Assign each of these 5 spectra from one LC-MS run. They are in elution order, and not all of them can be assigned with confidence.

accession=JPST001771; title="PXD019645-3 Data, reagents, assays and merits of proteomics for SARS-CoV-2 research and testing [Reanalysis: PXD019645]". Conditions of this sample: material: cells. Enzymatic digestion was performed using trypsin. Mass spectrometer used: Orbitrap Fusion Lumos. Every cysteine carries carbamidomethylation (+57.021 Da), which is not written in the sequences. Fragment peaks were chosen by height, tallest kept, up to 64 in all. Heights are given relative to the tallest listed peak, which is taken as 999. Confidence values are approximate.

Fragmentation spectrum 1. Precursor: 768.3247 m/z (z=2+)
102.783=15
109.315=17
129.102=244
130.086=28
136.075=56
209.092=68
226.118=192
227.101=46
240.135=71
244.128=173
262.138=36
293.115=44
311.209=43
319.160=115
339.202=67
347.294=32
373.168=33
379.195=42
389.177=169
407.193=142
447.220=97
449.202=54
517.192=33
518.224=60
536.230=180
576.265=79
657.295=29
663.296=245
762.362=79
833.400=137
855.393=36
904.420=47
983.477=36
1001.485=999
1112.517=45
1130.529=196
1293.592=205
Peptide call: unassigned

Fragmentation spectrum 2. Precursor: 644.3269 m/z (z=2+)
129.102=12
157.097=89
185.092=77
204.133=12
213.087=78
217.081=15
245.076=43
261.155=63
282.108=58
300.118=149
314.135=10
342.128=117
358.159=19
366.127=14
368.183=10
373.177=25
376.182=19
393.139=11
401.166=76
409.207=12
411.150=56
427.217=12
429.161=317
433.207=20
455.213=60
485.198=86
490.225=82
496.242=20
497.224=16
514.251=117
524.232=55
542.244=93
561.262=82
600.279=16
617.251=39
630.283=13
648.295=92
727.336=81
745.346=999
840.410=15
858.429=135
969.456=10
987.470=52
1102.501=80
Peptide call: not identified
Seems to contain ions of: SPDELPSAGGDGGK [z=2] - b2+ = 185.09 | y2+ = 204.13 | y3+ = 261.16 | b3+ = 300.12 | y4+ = 376.18 | b4+ = 429.16 | y5+ = 433.21 | y6+ = 490.23 | b5+ = 542.24 | y7+ = 561.26 | y8+ = 648.30 | y9+ = 745.35 | y10+ = 858.43 | y11+ = 987.47 | y12+ = 1102.50

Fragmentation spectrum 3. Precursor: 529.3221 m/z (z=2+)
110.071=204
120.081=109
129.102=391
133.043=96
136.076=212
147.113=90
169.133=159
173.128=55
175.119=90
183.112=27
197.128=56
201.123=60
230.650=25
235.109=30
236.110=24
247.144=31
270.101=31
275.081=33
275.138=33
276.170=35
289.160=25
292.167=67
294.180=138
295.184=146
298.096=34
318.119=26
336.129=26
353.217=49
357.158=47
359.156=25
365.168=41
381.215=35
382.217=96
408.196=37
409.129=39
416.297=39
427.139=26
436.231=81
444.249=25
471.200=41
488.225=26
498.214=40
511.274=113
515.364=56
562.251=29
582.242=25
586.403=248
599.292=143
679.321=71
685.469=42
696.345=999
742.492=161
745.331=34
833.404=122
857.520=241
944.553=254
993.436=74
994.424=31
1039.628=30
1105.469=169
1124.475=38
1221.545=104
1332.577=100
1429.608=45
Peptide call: unidentified

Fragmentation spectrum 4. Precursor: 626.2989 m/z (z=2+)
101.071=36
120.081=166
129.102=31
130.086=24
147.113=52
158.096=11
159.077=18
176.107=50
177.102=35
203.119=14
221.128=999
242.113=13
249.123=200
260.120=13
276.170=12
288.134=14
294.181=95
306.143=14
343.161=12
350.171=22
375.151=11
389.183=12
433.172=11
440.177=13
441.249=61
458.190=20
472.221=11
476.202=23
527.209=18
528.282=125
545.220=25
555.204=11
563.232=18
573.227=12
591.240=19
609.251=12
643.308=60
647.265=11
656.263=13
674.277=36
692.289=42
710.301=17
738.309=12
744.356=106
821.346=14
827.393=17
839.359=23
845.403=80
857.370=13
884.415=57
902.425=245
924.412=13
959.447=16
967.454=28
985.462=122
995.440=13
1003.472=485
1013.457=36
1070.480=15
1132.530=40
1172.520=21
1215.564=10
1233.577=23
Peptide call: none found

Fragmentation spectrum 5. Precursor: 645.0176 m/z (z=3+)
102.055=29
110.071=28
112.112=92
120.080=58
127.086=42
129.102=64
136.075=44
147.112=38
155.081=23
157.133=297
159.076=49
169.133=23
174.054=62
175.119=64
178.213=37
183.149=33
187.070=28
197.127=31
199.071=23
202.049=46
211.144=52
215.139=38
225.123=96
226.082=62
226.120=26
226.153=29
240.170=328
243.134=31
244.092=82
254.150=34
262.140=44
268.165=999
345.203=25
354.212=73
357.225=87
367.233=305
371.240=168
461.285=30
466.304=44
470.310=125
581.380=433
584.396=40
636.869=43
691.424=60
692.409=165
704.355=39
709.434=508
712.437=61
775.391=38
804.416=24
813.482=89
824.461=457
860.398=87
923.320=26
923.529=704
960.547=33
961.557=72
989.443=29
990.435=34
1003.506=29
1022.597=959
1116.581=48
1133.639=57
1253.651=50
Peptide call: unknown